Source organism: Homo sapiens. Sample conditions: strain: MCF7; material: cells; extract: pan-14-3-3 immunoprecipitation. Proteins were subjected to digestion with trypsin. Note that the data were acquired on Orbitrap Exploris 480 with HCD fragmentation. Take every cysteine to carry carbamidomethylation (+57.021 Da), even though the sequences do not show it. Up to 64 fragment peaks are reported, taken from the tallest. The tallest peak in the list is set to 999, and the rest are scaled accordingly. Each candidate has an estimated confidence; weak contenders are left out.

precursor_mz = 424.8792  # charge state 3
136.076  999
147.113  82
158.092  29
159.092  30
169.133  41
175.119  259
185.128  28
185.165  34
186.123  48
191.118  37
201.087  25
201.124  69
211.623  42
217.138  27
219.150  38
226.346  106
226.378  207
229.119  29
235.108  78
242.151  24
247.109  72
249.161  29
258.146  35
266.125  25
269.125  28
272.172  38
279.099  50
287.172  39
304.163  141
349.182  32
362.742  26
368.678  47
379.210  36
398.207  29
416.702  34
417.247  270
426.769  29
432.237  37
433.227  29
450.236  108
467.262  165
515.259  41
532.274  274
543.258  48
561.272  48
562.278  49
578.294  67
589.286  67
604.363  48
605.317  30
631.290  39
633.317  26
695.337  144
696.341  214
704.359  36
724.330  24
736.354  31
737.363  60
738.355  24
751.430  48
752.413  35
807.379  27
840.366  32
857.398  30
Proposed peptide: KGTYQYDLER - 0.99
PTMs: none; Elemental formula: C56H85N15O19; Theoretical neutral mass: 1271.6146 Da; Precursor mass error: +0.9 ppm; Bond coverage: 8 of 9; Protein: A-kinase anchor protein 13 (AKAP13, Q12802); Residues: 2644-2653; Measured neutral mass: 1271.616 Da
Peak identities:
136.076  999 [imm Y]
147.113  82 [n/a]
158.092  29 [y1-NH3]
159.092  30 [n/a]
169.133  41 [n/a]
175.119  259 [y1]
185.128  28 [n/a]
185.165  34 [n/a]
186.123  48 [b2]
191.118  37 [n/a]
201.087  25 [n/a]
201.124  69 [int(DL-CO)]
211.623  42 [n/a]
217.138  27 [n/a]
219.150  38 [n/a]
226.346  106 [n/a]
226.378  207 [n/a]
229.119  29 [int(DL)]
235.108  78 [n/a]
242.151  24 [n/a]
247.109  72 [n/a]
249.161  29 [n/a]
258.146  35 [n/a]
266.125  25 [n/a]
269.125  28 [n/a]
272.172  38 [n/a]
279.099  50 [int(YD)]
287.172  39 [b3]
304.163  141 [y2]
349.182  32 [n/a]
362.742  26 [n/a]
368.678  47 [n/a]
379.210  36 [n/a]
398.207  29 [n/a]
416.702  34 [n/a]
417.247  270 [y3]
426.769  29 [n/a]
432.237  37 [n/a]
433.227  29 [n/a]
450.236  108 [b4]
467.262  165 [n/a]
515.259  41 [n/a]
532.274  274 [y4]
543.258  48 [n/a]
561.272  48 [b5-NH3]
562.278  49 [n/a]
578.294  67 [b5]
589.286  67 [n/a]
604.363  48 [n/a]
605.317  30 [n/a]
631.290  39 [n/a]
633.317  26 [n/a]
695.337  144 [y5]
696.341  214 [n/a]
704.359  36 [n/a]
724.330  24 [b6-NH3]
736.354  31 [n/a]
737.363  60 [n/a]
738.355  24 [n/a]
751.430  48 [n/a]
752.413  35 [n/a]
807.379  27 [n/a]
840.366  32 [n/a]
857.398  30 [n/a]